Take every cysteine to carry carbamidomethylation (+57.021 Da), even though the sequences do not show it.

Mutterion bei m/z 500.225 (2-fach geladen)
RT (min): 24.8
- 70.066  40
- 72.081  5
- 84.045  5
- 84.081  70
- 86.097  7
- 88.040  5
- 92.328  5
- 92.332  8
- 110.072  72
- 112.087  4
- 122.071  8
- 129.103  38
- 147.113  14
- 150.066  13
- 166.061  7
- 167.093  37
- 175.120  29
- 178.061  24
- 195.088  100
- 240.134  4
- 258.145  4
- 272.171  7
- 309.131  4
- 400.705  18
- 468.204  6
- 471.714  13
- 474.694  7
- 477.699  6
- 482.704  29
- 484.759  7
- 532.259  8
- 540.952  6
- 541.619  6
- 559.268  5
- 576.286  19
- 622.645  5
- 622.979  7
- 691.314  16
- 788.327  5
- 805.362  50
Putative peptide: GHNDQSWR, 0.99
PTMs: none
Formula: C41H58N16O14
Theoretical neutral mass: 998.4318 Da
Intensity explained: 50%
Backbone bonds with an ion: 5 of 7
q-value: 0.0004
Neutral mass: 998.435 Da
Residues the ladder does not order: Q5-W7
Peak annotations: 195.088 b2, 110.072 imm. H, 805.362 y6, 167.093 a2, 175.120 y1, 576.286 y4, 691.314 y5, 471.714 y7^2+, 88.040 imm. D, 788.327 y6-NH3, 559.268 y4-NH3, 84.045 imm. Q-NH3, 309.131 b3, 112.087 imm. R-NH3

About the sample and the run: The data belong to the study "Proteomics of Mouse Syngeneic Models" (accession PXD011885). The material is from Mus musculus. Conditions of this sample: strain: LLCsr; tumor type: lung cancer; extract: membrane-enriched fraction. Proteins were digested with trypsin. Instrument and fragmentation method: Q Exactive, HCD.